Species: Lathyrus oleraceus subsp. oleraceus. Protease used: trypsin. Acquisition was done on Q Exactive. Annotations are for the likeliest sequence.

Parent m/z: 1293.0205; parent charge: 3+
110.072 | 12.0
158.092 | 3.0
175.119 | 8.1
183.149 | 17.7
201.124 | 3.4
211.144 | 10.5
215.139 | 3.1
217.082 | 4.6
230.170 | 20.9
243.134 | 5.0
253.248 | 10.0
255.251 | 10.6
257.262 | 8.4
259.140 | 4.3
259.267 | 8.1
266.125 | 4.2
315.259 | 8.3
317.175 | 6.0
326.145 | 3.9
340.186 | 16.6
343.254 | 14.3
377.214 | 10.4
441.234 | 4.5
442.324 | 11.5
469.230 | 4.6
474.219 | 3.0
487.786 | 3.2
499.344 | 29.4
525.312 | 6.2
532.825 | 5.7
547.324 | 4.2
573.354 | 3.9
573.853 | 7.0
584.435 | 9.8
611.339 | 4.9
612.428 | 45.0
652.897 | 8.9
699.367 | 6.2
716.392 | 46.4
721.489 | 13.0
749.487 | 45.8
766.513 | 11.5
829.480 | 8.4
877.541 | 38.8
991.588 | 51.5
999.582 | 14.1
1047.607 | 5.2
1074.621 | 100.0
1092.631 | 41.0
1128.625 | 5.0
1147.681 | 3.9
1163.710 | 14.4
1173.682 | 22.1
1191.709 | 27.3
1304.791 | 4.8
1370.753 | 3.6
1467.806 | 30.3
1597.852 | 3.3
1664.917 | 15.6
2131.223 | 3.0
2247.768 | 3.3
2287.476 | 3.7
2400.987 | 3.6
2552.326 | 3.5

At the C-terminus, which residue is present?
Arginine, symbol R.

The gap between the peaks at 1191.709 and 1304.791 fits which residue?
The gap comes to 113.082. The residue that fits is leucine or isoleucine (L/I), residue mass 113.084.

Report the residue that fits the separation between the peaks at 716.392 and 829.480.
A difference of 113.088 is observed; it matches leucine or isoleucine (L/I), residue mass 113.084.

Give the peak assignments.
110.072 immonium H, 158.092 y1-NH3, 175.119 y1, 183.149 internal-PL-CO, 201.124 internal-TV, 211.144 internal-PL, 215.139 internal-IT, 217.082 internal-TD, 230.170 whole tag, 243.134 internal-LE, 259.140 y2-NH3, 266.125 internal-HQ, 315.259 a1, 340.186 internal-EPL, 343.254 b1, 377.214 y3, 441.234 internal-PLET, 442.324 b2, 469.230 internal-EPLE, 487.786 b7-NH3++, 499.344 b3, 584.435 a4, 612.428 b4, 652.897 b10++, 699.367 y6-NH3, 716.392 y6, 721.489 a5, 749.487 b5, 829.480 y7, 877.541 b6, 991.588 b7, 999.582 y9, 1074.621 b8-H2O, 1092.631 b8, 1128.625 y10, 1163.710 a9, 1191.709 b9, 1304.791 b10, 1370.753 y12, 1467.806 y13, 1664.917 b14

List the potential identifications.
* [+229.1629]-IVGLHQNTVIGSTDITDTWEPLEEGLLPLETTR (very strong)

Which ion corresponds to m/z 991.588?
m/z: 991.588 | Ion: b7 | Description: the first 7 residues (IVGLHQN), charge 1+

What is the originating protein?
DNA/RNA-binding protein Alba-like domain-containing protein (KIW84_052056, A0A9D5ABG8, Pisum sativum), residues 71 to 103.

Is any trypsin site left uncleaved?
Missed sites: 0.

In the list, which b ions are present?
b1, b2, b3, b4, b5, b6, b7, b8, b9, b10 and b14.